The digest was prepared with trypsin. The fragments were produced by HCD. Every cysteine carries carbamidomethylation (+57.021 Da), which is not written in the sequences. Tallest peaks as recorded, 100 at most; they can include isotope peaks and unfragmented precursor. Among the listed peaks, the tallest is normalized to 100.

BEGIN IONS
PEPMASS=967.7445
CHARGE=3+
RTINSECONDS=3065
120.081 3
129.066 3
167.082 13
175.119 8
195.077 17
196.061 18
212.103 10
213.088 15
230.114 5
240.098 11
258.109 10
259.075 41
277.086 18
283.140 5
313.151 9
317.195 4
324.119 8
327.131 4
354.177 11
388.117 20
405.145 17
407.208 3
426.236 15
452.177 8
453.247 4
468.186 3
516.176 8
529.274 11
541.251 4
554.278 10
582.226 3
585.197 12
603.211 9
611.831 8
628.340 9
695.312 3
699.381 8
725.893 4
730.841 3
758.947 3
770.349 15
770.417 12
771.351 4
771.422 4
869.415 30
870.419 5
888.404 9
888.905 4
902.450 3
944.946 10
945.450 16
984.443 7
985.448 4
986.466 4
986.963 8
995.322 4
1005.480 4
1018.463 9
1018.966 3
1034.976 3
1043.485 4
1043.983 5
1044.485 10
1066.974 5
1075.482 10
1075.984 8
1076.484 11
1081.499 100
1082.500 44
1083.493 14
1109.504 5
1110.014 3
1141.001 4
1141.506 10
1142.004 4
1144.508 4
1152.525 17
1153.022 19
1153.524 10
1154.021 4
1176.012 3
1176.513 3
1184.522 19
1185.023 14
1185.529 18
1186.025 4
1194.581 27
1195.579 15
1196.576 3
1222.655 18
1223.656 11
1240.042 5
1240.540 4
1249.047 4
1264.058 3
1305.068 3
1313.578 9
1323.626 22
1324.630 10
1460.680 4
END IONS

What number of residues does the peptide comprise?
24 residues in total.

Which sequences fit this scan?
EM[+15.9949]EQSMNM[+15.9949]LNSNHELPDVSEFMTR [99%]

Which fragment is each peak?
120.08 = Imm-F | 175.12 = y_1 | 213.09 = b_2-CH4SO | 230.11 = int EQ-CO | 240.10 = int EQ-H2O | 258.11 = int EQ | 259.08 = b_2-H2O | 277.09 = b_2 | 388.12 = b_3-H2O | 405.15 = int M[+15.9949]EQ | 407.21 = y_3 | 468.19 = int SNHE | 516.18 = b_4-H2O | 541.25 = y_9^2 | 554.28 = y_4 | 603.21 = b_5-H2O | 730.84 = y_12^2 | 770.35 = y_6 | 771.35 = y_6 M+1 | 869.42 = y_7 | 870.42 = y_7 M+1 | 888.40 = y_15^2 | 888.91 = y_15^2 M+1 | 944.95 = y_16^2 | 945.45 = y_16^2 M+1 | 984.44 = y_8 | 985.45 = y_8 M+1 | 986.47 = y_17-CH4SO^2 | 986.96 = y_17-CH4SO^2 M+1 | 995.32 = b_8-H2O | 1018.46 = y_17^2 | 1018.97 = y_17^2 M+1 | 1043.49 = y_18-CH4SO^2 | 1043.98 = y_18-CH4SO^2 M+1 | 1044.49 = y_18-CH4SO^2 M+2 | 1066.97 = y_18-NH3^2 | 1075.48 = y_18^2 | 1075.98 = y_18^2 M+1 | 1076.48 = y_18^2 M+2 | 1081.50 = y_9 | 1082.50 = y_9 M+1 | 1141.00 = y_19^2 | 1141.51 = y_19^2 M+1 | 1142.00 = y_19^2 M+2 | 1152.53 = y_20-CH4SO^2 | 1153.02 = y_20-CH4SO^2 M+1 | 1153.52 = y_20-CH4SO^2 M+2 | 1154.02 = y_20-CH4SO^2 M+3 | 1176.01 = y_20-NH3^2 | 1176.51 = y_20-NH3^2 M+1 | 1184.52 = y_20^2 | 1185.02 = y_20^2 M+1 | 1185.53 = y_20^2 M+2 | 1186.03 = y_20^2 M+3 | 1194.58 = y_10 | 1195.58 = y_10 M+1 | 1196.58 = y_10 M+2 | 1240.04 = y_21-NH3^2 | 1240.54 = y_21-NH3^2 M+1 | 1323.63 = y_11 | 1324.63 = y_11 M+1 | 1460.68 = y_12

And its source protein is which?
Endoplasmic reticulum membrane protein complex subunit 7 (EMC7, Q9NPA0, Homo sapiens), residues 193 to 216.

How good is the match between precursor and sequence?
The theoretical m/z is 967.7434, which gives an error of +1.1 ppm.

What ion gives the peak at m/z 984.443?
The ion at m/z 984.443 is y_8, corresponding to the last 8 residues (DVSEFMTR), charge 1+.